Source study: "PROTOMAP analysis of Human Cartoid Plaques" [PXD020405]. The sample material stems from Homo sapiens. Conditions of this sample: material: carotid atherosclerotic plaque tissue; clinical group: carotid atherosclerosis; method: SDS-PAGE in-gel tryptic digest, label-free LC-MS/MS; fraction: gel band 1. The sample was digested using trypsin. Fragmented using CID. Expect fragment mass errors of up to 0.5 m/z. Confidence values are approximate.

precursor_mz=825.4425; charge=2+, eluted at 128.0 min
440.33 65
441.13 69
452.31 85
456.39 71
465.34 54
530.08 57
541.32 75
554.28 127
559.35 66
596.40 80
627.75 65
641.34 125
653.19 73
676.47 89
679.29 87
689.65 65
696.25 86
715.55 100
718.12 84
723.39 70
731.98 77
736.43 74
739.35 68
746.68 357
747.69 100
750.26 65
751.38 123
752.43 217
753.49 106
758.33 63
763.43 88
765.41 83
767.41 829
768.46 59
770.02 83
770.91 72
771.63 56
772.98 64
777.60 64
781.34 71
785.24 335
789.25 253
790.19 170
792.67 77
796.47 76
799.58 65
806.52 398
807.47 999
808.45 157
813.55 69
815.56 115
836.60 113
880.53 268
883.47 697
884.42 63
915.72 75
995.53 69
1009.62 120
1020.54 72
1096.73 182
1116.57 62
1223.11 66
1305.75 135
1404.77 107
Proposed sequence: (+27.99)-DTPVLSELPEPVVAR (0.85)
Chemical formula: C73H120N18O25
Calculated mass: 1648.8672 Da
Matched intensity: 36%
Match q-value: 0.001
Neutral mass: 1648.870 Da
Assigned peaks: b4 (441.13); y5 (541.32); b5 (554.28); y11-18^2 (596.40); b6 (641.34); b7-18 (752.43); b7-18+i (753.49); y7 (767.41); y7+i (768.46); y8 (880.53); b8 (883.47); b8+i (884.42); y9 (1009.62); y10 (1096.73); b12 (1305.75); b13 (1404.77)